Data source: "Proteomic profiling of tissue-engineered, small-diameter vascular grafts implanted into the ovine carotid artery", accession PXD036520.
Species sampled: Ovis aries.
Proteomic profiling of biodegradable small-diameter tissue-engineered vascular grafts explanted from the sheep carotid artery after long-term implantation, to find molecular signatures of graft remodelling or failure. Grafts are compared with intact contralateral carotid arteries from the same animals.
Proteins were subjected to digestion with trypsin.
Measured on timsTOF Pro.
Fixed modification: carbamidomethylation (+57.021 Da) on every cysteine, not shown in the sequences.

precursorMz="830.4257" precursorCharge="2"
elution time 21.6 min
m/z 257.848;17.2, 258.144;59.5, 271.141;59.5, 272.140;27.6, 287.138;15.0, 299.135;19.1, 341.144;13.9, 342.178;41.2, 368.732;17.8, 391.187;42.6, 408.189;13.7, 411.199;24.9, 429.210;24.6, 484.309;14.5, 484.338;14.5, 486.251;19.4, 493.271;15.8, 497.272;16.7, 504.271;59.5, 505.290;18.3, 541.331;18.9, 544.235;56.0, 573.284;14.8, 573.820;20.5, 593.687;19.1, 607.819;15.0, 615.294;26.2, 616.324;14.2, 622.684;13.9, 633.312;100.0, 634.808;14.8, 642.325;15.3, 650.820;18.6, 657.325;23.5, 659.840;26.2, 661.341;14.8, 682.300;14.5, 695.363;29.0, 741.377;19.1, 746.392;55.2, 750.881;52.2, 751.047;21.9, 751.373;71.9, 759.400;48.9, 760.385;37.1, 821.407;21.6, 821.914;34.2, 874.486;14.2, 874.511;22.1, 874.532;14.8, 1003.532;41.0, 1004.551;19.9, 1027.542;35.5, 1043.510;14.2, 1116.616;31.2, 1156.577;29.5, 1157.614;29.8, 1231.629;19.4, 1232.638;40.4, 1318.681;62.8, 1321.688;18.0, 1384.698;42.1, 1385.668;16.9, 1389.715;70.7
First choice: AAQASDLEKIELDEK
Match probability: 0.99
Other contenders: none in contention
Chemical formula: C70H118N18O28
Theoretical neutral mass: 1658.8363 Da
Error: +0.3 ppm
Explained intensity: 65%
Bonds covered: 12 of 14
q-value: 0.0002
Order not shown by the fragments: E14-K15
Fragment matches:
633.312 → y5
1389.715 → y12
1318.681 → y11
258.144 → y2-H2O
271.141 → b3
504.271 → y4
544.235 → b6
746.392 → y6
750.881 → y13-NH3 2+
759.400 → y13 2+
391.187 → y3
1384.698 → b13
342.178 → b4
1003.532 → y8
1027.542 → b10
821.914 → p-NH3 2+
1116.616 → y9
1156.577 → b11
695.363 → y12 2+
615.294 → y5-H2O
659.840 → y11 2+
411.199 → b5-H2O
429.210 → b5
657.325 → b7
821.407 → p-H2O 2+
486.251 → y4-H2O
1231.629 → y10
493.271 → y8-H2O 2+
287.138 → QAS internal
607.819 → y10-NH3 2+
616.324 → y10 2+
874.486 → y7